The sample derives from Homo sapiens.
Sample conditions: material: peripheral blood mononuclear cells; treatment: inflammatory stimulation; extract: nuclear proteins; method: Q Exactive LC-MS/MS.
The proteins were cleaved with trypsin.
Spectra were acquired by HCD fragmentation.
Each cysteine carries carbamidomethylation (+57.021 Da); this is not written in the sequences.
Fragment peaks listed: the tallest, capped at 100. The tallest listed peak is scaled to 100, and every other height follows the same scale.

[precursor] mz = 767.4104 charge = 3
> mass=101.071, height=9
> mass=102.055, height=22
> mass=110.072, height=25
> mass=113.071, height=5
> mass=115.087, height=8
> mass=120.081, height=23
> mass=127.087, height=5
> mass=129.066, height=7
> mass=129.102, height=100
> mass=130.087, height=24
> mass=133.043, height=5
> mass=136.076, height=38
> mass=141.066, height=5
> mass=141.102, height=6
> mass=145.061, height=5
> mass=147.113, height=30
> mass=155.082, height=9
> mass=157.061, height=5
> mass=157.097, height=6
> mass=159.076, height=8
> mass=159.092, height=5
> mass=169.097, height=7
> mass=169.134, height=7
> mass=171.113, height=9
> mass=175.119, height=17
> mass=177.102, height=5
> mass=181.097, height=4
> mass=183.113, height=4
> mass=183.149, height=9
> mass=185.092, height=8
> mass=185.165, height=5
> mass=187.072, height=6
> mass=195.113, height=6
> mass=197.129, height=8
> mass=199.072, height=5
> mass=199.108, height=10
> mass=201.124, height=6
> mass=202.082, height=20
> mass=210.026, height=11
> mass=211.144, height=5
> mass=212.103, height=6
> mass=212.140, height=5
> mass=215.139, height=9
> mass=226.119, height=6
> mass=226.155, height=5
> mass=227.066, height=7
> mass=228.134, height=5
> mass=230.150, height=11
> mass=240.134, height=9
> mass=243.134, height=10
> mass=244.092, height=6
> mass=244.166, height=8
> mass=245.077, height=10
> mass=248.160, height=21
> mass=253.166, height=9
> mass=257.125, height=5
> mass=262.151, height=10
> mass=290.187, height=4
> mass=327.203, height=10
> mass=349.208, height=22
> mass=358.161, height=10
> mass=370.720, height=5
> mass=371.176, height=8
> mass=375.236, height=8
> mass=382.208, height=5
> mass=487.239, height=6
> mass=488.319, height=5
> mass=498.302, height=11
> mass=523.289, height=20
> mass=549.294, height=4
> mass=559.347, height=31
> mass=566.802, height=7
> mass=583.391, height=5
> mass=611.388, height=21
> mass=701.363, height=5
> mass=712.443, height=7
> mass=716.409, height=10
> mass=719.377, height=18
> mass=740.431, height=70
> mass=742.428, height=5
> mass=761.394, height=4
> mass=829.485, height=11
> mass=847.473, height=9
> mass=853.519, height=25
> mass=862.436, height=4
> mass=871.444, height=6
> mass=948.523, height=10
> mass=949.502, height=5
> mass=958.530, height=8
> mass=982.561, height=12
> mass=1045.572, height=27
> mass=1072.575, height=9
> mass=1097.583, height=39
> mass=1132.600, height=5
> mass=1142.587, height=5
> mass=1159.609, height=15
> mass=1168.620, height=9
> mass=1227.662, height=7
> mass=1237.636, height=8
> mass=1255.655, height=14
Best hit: LREVIEIEDASPTKCPITTK 0.99
Modifications: only the fixed ones
Precursor error: +0.0 ppm
Share of listed intensity explained: 65%
Bond coverage: 15 of 19
Source protein: Transcriptional regulator ATRX (ATRX, P46100)
Position in protein: 1517-1536
Precursor neutral mass: 2299.209 Da
Order not fixed by the main ion series: L1-V4, P16-I17
Annotation:
imm(E): 102.06
b2-17^2: 127.09
y1-18: 129.10
y1-17: 130.09
imm(C(cam)): 133.04
internal AS-18: 141.07
y1: 147.11
internal SP-28: 157.10
internal AS: 159.08
internal PT-28: 171.11
internal PT-18: 181.10
internal PI-28: 183.15
internal SP: 185.09
internal DA: 187.07
internal IT-18: 197.13
internal PT: 199.11
internal PI: 211.14
internal IT: 215.14
internal ED-18: 227.07
y2-18: 230.15
internal IE: 243.13
internal ED: 245.08
y2: 248.16
b2-17: 253.17
internal PTK: 327.20
y3: 349.21
internal IED: 358.16
b6^2: 370.72
internal CPI: 371.18
b3-17: 382.21
b4: 498.30
y9^2: 523.29
b9^2: 549.29
y5: 559.35
y10^2: 566.80
a5: 583.39
b5: 611.39
y6-18: 701.36
y6: 719.38
b6: 740.43
y7: 847.47
b7: 853.52
b15-18^2: 862.44
b15^2: 871.44
y8: 948.52
b8: 982.56
y9: 1045.57
b9: 1097.58
y10: 1132.60
b10: 1168.62
a11: 1227.66
b11-18: 1237.64
b11: 1255.66